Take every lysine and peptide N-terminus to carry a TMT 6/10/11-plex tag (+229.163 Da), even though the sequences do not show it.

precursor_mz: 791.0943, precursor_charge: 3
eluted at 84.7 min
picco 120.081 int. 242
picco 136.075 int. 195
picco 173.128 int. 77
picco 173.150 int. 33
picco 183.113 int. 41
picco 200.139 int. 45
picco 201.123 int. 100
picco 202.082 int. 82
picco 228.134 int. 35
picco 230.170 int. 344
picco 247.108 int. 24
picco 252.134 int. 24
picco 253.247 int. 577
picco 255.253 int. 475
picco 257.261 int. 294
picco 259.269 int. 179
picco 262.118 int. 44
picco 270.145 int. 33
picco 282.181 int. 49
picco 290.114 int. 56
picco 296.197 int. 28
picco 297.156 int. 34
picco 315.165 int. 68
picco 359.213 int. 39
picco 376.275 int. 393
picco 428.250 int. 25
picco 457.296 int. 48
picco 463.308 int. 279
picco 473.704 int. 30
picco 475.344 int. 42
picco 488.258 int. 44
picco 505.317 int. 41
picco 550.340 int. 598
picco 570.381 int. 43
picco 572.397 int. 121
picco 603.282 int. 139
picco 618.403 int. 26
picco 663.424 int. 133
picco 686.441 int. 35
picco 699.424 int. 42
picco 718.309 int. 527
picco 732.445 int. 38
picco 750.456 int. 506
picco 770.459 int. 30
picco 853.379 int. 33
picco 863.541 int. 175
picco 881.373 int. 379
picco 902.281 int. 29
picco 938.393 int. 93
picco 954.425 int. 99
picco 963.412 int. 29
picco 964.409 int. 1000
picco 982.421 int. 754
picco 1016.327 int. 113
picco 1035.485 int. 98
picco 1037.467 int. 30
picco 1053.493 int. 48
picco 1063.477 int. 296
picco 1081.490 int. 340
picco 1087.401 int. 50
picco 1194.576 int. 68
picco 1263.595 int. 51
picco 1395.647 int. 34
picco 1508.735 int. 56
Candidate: EEDDYTVLSNLISISSK 0.99
Mass error: +1.6 ppm | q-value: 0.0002
Assigned peaks: 964.409 [b6-H2O], 982.421 [b6], 550.340 [y3], 718.309 [b4], 750.456 [y5], 376.275 [y1], 881.373 [b5], 230.170 [intact tag], 1081.490 [b7], 1063.477 [b7-H2O], 463.308 [y2], 136.075 [Y immonium], 863.541 [y6], 603.282 [b3], 663.424 [y4], 201.123 [internal TV], 954.425 [a6], 202.082 [internal SN], 173.128 [internal TV-CO], 315.165 [internal LSN], 1194.576 [b8], 1508.735 [b11], 1263.595 [b9-H2O], 1053.493 [a7], 200.139 [internal NL-CO], 488.258 [b2], 183.113 [internal TV-H2O], 359.213 [b1], 732.445 [y5-H2O], 228.134 [internal NL], 297.156 [internal LSN-H2O], 1395.647 [b10], 853.379 [a5], 428.250 [internal LSNL]
Likely interfering peptide: NILEASFNTDYEEIEK (3+), giving 457.296 [b2], 505.317 [y2], 570.381 [b3], 618.403 [y3], 699.424 [b4], 770.459 [b5]

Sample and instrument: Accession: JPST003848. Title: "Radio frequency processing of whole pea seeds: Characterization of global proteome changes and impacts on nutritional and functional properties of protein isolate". Sample from Lathyrus oleraceus subsp. oleraceus. Yellow pea seeds were treated with radio frequency processing and the protein isolate was analysed by TMT-labelled global proteomics. Runs are fractions of two TMT plexes; the mixed conditions are labelled within each run. Sample conditions: material: seed protein isolate. The peptides come from proteins digested with trypsin. MS instrument: Q Exactive.